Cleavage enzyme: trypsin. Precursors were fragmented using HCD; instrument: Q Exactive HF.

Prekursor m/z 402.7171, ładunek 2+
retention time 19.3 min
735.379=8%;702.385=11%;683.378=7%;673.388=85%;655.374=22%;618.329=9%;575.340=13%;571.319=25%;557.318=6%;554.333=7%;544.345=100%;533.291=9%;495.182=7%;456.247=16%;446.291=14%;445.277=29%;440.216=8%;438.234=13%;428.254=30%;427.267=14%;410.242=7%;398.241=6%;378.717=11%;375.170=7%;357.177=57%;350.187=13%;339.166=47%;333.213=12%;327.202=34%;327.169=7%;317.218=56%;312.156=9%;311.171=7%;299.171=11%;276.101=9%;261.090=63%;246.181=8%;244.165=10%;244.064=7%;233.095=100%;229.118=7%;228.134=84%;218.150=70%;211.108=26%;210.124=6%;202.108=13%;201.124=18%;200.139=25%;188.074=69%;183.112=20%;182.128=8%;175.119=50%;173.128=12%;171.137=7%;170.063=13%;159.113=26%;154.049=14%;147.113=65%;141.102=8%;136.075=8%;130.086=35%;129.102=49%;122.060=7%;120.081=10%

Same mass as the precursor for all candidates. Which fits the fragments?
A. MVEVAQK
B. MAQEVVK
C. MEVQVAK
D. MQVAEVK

C. In terms of matched b and y ions, the counts are 3 for A, 3 for B, 7 for C and 3 for D.

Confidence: 0.99
Labelled peaks:
  129.102 y1-H2O
  130.086 y1-NH3
  147.113 y1
  200.139 y2-H2O
  201.124 y2-NH3
  211.108 EV-H2O internal
  218.150 y2
  228.134 VQ internal
  229.118 EV internal
  233.095 a2
  261.090 b2
  299.171 QVA internal
  317.218 y3
  327.202 VQV internal
  339.166 EVQ-H2O internal
  357.177 EVQ internal
  398.241 VQVA internal
  427.267 y4-H2O
  428.254 y4-NH3
  445.277 y4
  456.247 EVQV internal
  544.345 y5
  655.374 y6-H2O
  673.388 y6